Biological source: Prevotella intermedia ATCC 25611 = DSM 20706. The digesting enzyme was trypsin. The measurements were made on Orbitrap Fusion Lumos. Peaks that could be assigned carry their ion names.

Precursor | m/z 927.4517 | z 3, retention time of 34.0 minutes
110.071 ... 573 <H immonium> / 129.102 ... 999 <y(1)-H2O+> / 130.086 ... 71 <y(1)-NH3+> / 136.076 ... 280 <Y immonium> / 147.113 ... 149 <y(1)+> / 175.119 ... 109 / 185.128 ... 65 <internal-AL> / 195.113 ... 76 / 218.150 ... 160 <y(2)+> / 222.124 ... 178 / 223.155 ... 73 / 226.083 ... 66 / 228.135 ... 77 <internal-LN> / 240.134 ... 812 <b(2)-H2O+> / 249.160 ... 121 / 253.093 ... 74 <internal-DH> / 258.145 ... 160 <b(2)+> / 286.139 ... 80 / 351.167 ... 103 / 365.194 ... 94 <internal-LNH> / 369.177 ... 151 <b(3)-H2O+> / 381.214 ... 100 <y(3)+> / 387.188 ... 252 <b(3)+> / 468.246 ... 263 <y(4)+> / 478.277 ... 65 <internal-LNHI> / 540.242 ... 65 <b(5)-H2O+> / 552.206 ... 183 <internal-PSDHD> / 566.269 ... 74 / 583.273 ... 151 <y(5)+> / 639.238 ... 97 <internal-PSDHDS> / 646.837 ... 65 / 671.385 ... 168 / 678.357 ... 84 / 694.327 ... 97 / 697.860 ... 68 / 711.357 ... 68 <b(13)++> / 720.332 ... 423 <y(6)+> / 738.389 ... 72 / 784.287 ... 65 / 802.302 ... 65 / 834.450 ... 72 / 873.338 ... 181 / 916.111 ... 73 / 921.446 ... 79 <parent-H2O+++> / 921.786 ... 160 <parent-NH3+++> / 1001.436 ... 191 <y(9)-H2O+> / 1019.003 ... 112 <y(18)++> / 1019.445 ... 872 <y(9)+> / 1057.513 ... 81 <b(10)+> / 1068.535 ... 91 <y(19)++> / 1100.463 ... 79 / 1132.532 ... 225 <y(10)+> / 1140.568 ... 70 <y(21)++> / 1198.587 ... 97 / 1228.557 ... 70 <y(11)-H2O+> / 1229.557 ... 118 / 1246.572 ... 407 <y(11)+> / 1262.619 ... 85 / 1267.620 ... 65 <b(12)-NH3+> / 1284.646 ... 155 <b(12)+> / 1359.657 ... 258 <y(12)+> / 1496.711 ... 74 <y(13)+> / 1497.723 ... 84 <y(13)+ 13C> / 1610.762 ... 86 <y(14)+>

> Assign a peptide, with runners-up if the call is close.
EKENGSVALELNHINLPSDHDSYAK
How sure: high